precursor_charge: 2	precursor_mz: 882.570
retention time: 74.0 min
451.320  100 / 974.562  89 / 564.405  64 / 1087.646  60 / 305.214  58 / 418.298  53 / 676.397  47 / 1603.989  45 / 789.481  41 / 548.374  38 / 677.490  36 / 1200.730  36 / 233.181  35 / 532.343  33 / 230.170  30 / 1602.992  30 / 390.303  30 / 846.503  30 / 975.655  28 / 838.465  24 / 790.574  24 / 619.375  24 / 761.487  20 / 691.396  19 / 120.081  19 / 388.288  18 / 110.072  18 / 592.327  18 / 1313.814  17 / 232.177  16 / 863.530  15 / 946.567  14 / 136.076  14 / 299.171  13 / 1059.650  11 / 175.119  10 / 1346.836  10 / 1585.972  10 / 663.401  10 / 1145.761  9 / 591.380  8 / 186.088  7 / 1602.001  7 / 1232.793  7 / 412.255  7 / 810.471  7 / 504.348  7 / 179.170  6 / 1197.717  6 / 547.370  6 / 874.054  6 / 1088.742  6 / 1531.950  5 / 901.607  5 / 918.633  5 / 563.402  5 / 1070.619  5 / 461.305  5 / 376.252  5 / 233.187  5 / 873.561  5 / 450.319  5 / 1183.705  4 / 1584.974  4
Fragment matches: y1 = 451.320 | y2 = 564.405 | y3 = 677.490 | y4 = 790.574 | y5 = 918.633 | y6 = 975.655 | y7 = 1088.742 | y8 = 1145.761 | y9 = 1232.793 | y10 = 1346.836 | b1 = 418.298 | b2 = 532.343 | b3 = 619.375 | b4 = 676.397 | b5 = 789.481 | b6 = 846.503 | b7 = 974.562 | b8 = 1087.646 | b9 = 1200.730 | b10 = 1313.814 | y5-NH3 = 901.607 | b8-NH3 = 1070.619 | b9-NH3 = 1183.705 | a1 = 390.303 | a2 = 504.348 | a3 = 591.380 | a5 = 761.487 | a7 = 946.567 | a8 = 1059.650 | prec-H2O^2+ = 873.561 | prec-NH3^2+ = 874.054 | GQ internal = 186.088 | LGQ internal = 299.171 | LGQL internal = 412.255 | tag ion = 305.214
Shortlist:
1) [+304.2071]-LNSGLGQLILK[+304.2071]	0.99
Modified residues: a TMTpro tag on the N-terminus and a TMTpro tag on K11 | Molecular formula: C68[13C]14H144N16[15N]4O21 | Intensity explained: 68% | Bond coverage: 10 of 10 | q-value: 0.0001 | Observed mass: 1763.125 Da
Looks chimeric with: [+304.2071]-GTEVFPM[+15.9949]LGSVLK[+304.2071]DPK[+304.2071] (3+, m/z 882.85): y2 = 548.374 | b3 = 592.327 | y3 = 663.401 | b4 = 691.396 | b5 = 838.465

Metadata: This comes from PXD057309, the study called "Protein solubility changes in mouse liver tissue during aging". The origin of the sample is Mus musculus. Sample details: run type: fraction series; material: liver; fraction: 15. Proteins were proteolysed with trypsin. Fragment spectra were generated by HCD and measured on Orbitrap Exploris 480.